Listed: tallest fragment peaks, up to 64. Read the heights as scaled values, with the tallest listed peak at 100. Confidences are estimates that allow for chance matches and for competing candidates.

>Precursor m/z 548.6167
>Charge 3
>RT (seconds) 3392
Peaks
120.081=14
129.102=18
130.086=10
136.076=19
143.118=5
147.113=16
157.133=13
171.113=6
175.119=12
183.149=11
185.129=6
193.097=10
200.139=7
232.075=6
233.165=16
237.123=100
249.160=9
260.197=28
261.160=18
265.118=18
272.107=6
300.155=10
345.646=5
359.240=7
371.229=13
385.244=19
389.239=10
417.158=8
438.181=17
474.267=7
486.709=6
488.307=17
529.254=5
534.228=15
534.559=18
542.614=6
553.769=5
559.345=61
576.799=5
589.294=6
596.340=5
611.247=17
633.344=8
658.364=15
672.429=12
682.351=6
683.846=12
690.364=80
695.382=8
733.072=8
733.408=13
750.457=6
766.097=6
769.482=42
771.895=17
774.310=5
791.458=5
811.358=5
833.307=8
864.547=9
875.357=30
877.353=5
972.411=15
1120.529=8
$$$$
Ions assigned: 147.113 (y1 +K), 260.197 (y2 +I), 389.239 (y3 +E), 488.307 (y4 +V), 559.345 (y5 +A), 672.429 (y6 +I), 769.482 (y7 +P), 385.244 (y7²⁺), 576.799 (y10²⁺ +M(ox)VD(na)), 633.344 (y11²⁺ +I), 690.364 (y12²⁺ +N), 771.895 (y13²⁺ +Y), 265.118 (b2 +TY), 875.357 (b7), 972.411 (b8 +P), 129.102 (y1-H2O), 130.086 (y1-NH3), 371.229 (y3-H2O), 658.364 (y12-CH4SO²⁺), 811.358 (b7-CH4SO), 237.123 (a2), 542.614 (prec-H2O³⁺), 143.118 (AV-CO internal), 157.133 (IA-CO internal), 171.113 (AV internal), 185.129 (IA internal), 300.155 (AVE internal), 136.076 (immonium Y)
First choice: TYNIM(ox)VDPIAVEIK with a sodium ion in place of a proton (+21.982 Da); the site is not settled
Probability correct: 0.90

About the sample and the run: The biological material was derived from Caenorhabditis elegans. Sample details: treatment: BS3 cross-linking; dose: 0.5 mM BS3; extract: in-gel trypsin digest of cross-linked bands. The digestion used trypsin. The experiment used Orbitrap Ascend as its mass spectrometer.